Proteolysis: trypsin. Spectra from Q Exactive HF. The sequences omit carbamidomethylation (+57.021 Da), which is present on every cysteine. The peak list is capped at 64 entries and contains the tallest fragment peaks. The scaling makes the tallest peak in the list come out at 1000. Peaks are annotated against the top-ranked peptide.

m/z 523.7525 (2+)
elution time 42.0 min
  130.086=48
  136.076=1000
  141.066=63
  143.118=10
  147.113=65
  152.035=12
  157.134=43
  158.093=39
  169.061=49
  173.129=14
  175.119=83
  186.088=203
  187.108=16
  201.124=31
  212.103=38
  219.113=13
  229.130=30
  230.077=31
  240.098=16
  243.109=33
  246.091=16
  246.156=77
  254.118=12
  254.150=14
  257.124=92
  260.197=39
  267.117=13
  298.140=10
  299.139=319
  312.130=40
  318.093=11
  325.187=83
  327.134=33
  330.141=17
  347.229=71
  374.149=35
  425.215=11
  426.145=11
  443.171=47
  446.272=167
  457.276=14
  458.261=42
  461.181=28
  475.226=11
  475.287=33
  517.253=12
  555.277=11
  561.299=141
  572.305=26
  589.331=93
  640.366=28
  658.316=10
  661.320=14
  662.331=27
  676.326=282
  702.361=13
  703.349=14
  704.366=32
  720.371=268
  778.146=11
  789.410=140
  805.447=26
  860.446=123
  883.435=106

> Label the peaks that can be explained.
y1 (147.11), y2 (260.20), y3 (347.23), y4 (475.29), y5 (589.33), y6 (720.37), y7 (883.44), b2 (327.13), y1-NH3 (130.09), y4-H2O (457.28), y4-NH3 (458.26), y5-NH3 (572.31), y6-H2O (702.36), y6-NH3 (703.35), a2 (299.14), internal-SL-CO (173.13), internal-SL (201.12), internal-NQ (243.11), internal-MN (246.09), internal-NQS-H2O (312.13), internal-NQS (330.14), internal-MNQ (374.15), internal-MNQS (461.18), Imm-Y (136.08)

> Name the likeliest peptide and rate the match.
1. YYMNQSLK	almost certain, 99%

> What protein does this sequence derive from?
Ubiquitin carboxyl-terminal hydrolase (KK1_044075, A0A151QXE0), residues 341 to 348.

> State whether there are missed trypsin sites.
Count: 0.

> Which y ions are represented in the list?
y1, y2, y3, y4, y5, y6 and y7.